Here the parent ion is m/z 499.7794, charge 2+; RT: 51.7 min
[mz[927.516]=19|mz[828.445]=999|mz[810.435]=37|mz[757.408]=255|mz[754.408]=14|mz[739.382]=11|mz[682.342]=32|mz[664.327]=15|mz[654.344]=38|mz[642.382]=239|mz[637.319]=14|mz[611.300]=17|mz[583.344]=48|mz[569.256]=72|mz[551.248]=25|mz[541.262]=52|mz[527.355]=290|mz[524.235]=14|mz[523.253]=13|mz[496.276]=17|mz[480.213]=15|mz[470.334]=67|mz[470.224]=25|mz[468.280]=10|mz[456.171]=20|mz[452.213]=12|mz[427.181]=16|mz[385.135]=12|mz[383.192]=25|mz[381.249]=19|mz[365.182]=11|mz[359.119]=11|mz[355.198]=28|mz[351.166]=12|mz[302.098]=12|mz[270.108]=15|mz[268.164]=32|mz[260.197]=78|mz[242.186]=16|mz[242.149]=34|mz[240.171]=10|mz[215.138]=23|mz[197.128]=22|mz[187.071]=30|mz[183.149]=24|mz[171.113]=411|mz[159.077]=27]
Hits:
* AVADDGPILK: high, 99%
Formula: C44H75N11O15
Theoretical neutral mass: 997.5444 Da
Mass error: -0.2 ppm
Intensity explained: 81%
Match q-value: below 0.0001
From protein: Large ribosomal subunit protein uL22 (rplV, O66436)
Protein positions: 90-99
Protein's organism: Aquifex aeolicus
Labelled peaks:
260.197 → y2
470.334 → y4
527.355 → y5
642.382 → y6
757.408 → y7
828.445 → y8
927.516 → y9
171.113 → b2
242.149 → b3
242.186 → y2-H2O
810.435 → y8-H2O
159.077 → AD-CO internal
187.071 → AD internal
268.164 → GPI internal
270.108 → DGP internal
302.098 → ADD internal
359.119 → ADDG internal
381.249 → GPIL internal
383.192 → DGPI internal
385.135 → DDGP internal

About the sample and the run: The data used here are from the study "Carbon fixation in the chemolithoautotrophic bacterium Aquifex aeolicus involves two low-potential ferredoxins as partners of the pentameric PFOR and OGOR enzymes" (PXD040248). Organism: Aquifex aeolicus. The sample: strain: VF5; material: cells; medium: SME mineral medium with thiosulfate under H2/CO2; time: late exponential phase; extract: total protein extract (5% SDS), S-Trap digestion. The digestion used trypsin. Precursors were fragmented using HCD; instrument: Q Exactive.